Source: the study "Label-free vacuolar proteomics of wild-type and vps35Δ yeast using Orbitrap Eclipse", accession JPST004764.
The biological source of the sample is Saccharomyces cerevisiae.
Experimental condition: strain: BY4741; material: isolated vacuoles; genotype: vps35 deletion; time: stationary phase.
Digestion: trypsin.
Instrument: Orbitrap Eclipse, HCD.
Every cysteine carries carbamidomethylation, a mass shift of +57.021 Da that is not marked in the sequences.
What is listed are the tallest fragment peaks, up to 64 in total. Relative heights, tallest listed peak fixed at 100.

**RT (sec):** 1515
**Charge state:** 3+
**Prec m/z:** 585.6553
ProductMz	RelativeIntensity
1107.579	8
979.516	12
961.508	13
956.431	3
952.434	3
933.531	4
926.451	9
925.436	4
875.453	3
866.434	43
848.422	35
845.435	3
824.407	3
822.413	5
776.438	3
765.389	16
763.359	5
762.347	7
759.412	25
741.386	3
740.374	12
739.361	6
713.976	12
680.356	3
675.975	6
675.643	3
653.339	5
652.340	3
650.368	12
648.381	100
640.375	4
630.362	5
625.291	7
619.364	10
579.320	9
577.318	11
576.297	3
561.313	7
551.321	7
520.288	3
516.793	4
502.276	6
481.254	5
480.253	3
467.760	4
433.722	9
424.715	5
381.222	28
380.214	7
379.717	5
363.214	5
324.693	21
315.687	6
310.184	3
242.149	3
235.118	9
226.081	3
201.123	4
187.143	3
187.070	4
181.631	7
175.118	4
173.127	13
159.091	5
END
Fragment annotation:
381.22 y3+ +PHK
551.32 y5+ +GL
648.38 y6+ +P
324.69 y6++
776.44 y7+ +Q
242.15 b3+ +AVA
480.25 b5+ +HT
579.32 b6+ +V
650.37 b7+ +A
765.39 b8+ +D
866.43 b9+ +T
433.72 b9++
979.52 b10+ +L
1107.58 b11+ +Q
363.21 y3-H2O+
759.41 y7-NH3+
380.21 y7-NH3++
680.36 y13-NH3++
561.31 b6-H2O+
848.42 b9-H2O+
424.72 b9-H2O++
961.51 b10-H2O+
481.25 b10-H2O++
173.13 internal TV-CO
187.07 internal AD
201.12 internal TV
235.12 internal PH
502.28 internal PGLPH
Peptide: AVAHTVADTLQPGLPHK (confidence 0.99)
Calculated mass: 1753.9475 Da | Mass error: -2.0 ppm | Intensity explained: 69% | Backbone bonds with an ion: 10 of 16 | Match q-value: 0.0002 | From protein: Succinate dehydrogenase [ubiquinone] flavoprotein subunit, mitochondrial (SDH1, Q00711) | Observed mass: 1753.944 Da | Residues the ladder does not order: A1-A3, H4-T5, G13-L14, P15-K17